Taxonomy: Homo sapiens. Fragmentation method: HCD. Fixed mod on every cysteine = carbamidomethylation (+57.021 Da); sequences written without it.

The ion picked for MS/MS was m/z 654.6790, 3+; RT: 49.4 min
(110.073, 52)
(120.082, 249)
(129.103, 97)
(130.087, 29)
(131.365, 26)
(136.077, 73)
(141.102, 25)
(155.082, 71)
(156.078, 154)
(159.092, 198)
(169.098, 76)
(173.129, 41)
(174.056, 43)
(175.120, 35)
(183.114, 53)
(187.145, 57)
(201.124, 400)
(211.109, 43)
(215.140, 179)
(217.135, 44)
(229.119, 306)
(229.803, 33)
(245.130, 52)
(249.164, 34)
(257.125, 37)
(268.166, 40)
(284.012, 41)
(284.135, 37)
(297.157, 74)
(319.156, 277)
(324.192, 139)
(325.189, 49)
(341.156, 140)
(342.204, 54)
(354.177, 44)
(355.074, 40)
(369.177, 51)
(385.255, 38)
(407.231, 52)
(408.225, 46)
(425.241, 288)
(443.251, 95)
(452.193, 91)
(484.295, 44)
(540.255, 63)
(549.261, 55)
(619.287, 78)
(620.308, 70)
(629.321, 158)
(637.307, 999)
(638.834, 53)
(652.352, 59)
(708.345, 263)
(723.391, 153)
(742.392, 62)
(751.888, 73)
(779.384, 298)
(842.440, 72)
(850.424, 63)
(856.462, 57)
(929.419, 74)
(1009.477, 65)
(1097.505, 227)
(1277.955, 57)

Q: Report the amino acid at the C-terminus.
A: H = histidine.

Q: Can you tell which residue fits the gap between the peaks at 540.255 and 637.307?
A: That is a gap of 97.052, so it matches proline (P) (residue mass 97.053).

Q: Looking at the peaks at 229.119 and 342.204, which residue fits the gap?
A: The spacing of 113.085 matches leucine or isoleucine (L/I), whose residue mass is 113.084.

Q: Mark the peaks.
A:
- 156.08: y(1) +H
- 284.14: y(3) +GA
- 341.16: y(4) +G
- 540.26: y(6) +AQ
- 637.31: y(7) +P
- 319.16: y(7)++
- 708.35: y(8) +A
- 779.38: y(9) +A
- 850.42: y(10) +A
- 229.12: b(2) +EV
- 342.20: b(3) +L
- 443.25: b(4) +T
- 452.19: y(5)-NH3
- 629.32: y(15)-H2O++
- 211.11: b(2)-H2O
- 324.19: b(3)-H2O
- 425.24: b(4)-H2O
- 201.12: a(2)
- 141.10: internal-AP-CO
- 155.08: internal-PG
- 169.10: internal-AP
- 187.15: internal-LT-CO
- 215.14: internal-LT
- 217.14: internal-PF-CO
- 245.13: internal-PF
- 257.13: internal-AQG
- 268.17: internal-PGL
- 297.16: internal-PAQ
- 325.19: internal-PGLG
- 354.18: internal-PAQG
- 110.07: immonium H
- 120.08: immonium F

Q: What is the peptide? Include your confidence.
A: EVLTPFPGLGTAAAPAQGGAH [99%]

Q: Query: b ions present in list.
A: b2, b3 and b4.

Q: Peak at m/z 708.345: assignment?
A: The signal at m/z 708.345 is annotated y(8): the last 8 residues (APAQGGAH), charge 1+.

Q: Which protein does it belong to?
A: Protein Wnt-9b (WNT9B, O14905), residues 31 to 51.